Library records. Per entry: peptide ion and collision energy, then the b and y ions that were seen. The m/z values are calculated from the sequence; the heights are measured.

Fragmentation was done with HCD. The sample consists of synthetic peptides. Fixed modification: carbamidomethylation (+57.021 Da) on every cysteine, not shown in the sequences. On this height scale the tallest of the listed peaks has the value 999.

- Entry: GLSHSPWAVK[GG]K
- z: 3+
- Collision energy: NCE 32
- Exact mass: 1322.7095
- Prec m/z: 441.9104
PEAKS
	147.113/380 [y1]
	171.113/569 [b2]
	258.145/170 [b3]
	290.148/70 [b6++]
	383.188/300 [b7++]
	389.251/859 [y2]
	395.204/250 [b4]
	418.706/140 [b8++]
	482.236/999 [b5]
	488.319/470 [y3]
	559.356/599 [y4]
	579.289/320 [b6]
	633.851/220 [y10++]
	745.436/80 [y5]
	765.368/559 [b7]
	836.405/500 [b8]
	842.488/310 [y6]
	935.473/360 [b9]

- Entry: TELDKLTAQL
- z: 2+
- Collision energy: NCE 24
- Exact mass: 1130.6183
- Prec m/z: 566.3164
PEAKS
	132.102/150 [y1]
	231.098/999 [b2]
	260.160/150 [y2]
	331.198/70 [y3]
	344.182/100 [b3]
	401.221/10 [b7++]
	432.245/40 [y4]
	436.740/50 [b8++]
	451.271/30 [y8++]
	459.209/50 [b4]
	500.769/400 [b9++]
	515.793/20 [y9++]
	545.329/20 [y5]
	587.304/30 [b5]
	673.424/60 [y6]
	700.388/90 [b6]
	788.451/280 [y7]
	801.435/170 [b7]
	872.472/290 [b8]
	901.535/869 [y8]
	1000.531/210 [b9]
	1030.578/20 [y9]

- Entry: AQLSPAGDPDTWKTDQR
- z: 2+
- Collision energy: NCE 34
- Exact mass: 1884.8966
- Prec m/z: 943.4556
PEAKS
	175.119/100 [y1]
	200.103/729 [b2]
	303.178/789 [y2]
	313.187/210 [b3]
	400.219/70 [b4]
	418.204/40 [y3]
	519.252/110 [y4]
	573.781/160 [y9++]
	647.347/80 [y5]
	659.805/40 [y11++]
	695.323/30 [y12++]
	740.357/20 [b8]
	743.850/190 [y13++]
	787.366/90 [y14++]
	833.426/90 [y6]
	934.474/340 [y7]
	1049.501/30 [y8]
	1146.554/999 [y9]
	1261.581/40 [y10]
	1318.602/110 [y11]
	1389.639/50 [y12]
	1468.707/20 [b14]
	1486.692/300 [y13]
	1573.724/70 [y14]
	1686.808/30 [y15]

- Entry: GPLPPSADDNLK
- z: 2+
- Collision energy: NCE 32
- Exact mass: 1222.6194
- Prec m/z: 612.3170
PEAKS
	147.113/30 [y1]
	155.081/310 [b2]
	260.197/20 [y2]
	268.166/70 [b3]
	365.218/20 [b4]
	374.240/20 [y3]
	430.211/150 [y8++]
	478.738/999 [y9++]
	489.267/30 [y4]
	604.294/10 [y5]
	675.331/20 [y6]
	762.363/60 [y7]
	859.416/260 [y8]
	956.468/430 [y9]
	1069.552/30 [y10]

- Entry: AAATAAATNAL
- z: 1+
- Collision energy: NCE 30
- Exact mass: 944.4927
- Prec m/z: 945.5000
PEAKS
	143.081/75 [b2]
	214.119/236 [b3]
	315.166/612 [b4]
	317.182/86 [y3]
	386.203/870 [b5]
	418.230/64 [y4]
	457.241/999 [b6]
	489.267/54 [y5]
	528.278/387 [b7]
	560.304/43 [y6]
	629.325/193 [b8]
	743.368/129 [b9]
	814.405/376 [b10]

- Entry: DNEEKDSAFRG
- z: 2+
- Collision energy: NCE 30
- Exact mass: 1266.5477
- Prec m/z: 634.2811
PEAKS
	230.077/490 [b2]
	232.140/80 [y2]
	359.120/400 [b3]
	379.209/140 [y3]
	390.704/130 [y7++]
	450.246/160 [y4]
	455.225/170 [y8++]
	488.162/120 [b4]
	519.746/240 [y9++]
	537.278/569 [y5]
	576.768/759 [y10++]
	596.765/110 [b10++]
	616.257/40 [b5]
	652.305/999 [y6]
	731.284/140 [b6]
	780.400/659 [y7]
	818.316/30 [b7]
	889.353/30 [b8]
	909.442/430 [y8]
	1038.485/130 [y9]

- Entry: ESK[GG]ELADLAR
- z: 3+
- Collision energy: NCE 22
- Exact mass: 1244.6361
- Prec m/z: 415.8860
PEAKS
	175.119/40 [y1]
	180.124/20 [y3++]
	217.082/10 [b2]
	237.637/60 [y4++]
	246.156/210 [y2]
	273.156/90 [y5++]
	329.698/40 [y6++]
	351.177/20 [b5++]
	359.240/350 [y3]
	386.695/10 [b6++]
	459.220/20 [b3]
	474.267/999 [y4]
	515.288/50 [y8++]
	545.304/709 [y5]
	558.804/30 [y9++]
	588.262/30 [b4]
	658.388/90 [y6]
	701.346/40 [b5]
	787.431/10 [y7]
	887.411/20 [b7]

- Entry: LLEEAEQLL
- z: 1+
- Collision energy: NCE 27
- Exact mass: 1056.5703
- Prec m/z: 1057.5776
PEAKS
	132.102/20 [y1]
	227.175/70 [b2]
	245.186/30 [y2]
	356.218/110 [b3]
	373.245/100 [y3]
	485.261/200 [b4]
	502.287/50 [y4]
	556.298/340 [b5]
	573.324/40 [y5]
	685.340/450 [b6]
	702.367/220 [y6]
	813.399/979 [b7]
	831.409/60 [y7]
	926.483/999 [b8]